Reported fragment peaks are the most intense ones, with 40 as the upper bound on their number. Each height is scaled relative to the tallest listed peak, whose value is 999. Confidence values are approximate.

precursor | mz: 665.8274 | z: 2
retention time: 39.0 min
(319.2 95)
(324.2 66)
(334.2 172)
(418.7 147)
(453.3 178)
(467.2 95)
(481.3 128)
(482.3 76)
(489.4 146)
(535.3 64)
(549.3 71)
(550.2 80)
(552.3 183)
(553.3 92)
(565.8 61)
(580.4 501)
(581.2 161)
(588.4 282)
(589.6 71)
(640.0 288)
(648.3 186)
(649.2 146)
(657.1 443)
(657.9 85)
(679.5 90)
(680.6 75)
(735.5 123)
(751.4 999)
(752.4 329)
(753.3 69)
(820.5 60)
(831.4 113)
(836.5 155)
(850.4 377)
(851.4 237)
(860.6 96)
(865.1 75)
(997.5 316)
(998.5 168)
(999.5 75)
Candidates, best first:
#1 LGYFVSDTETAK (90%)
Calculated mass: 1329.6452 Da; Precursor mass error: -3.8 ppm; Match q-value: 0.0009; Order taken from the database: L1-Y3, S6-D7, T8-E9, T10-K12
Peak identities: 319.2 -> y3 | 334.2 -> b3 | 453.3 -> a4 | 481.3 -> b4 | 549.3 -> y5 | 552.3 -> a5 | 580.4 -> b5 | 581.2 -> b5 13C | 657.1 -> prec-H2O^2 | 751.4 -> y7 | 752.4 -> y7 13C | 850.4 -> y8 | 851.4 -> y8 13C | 997.5 -> y9 | 998.5 -> y9 13C

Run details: The sample analysed here came from Cutibacterium granulosum DSM 20700. Protease: trypsin. Which instrument and fragmentation? Orbitrap Fusion Lumos and CID. The fragment scans are low resolution (about ±0.5 m/z).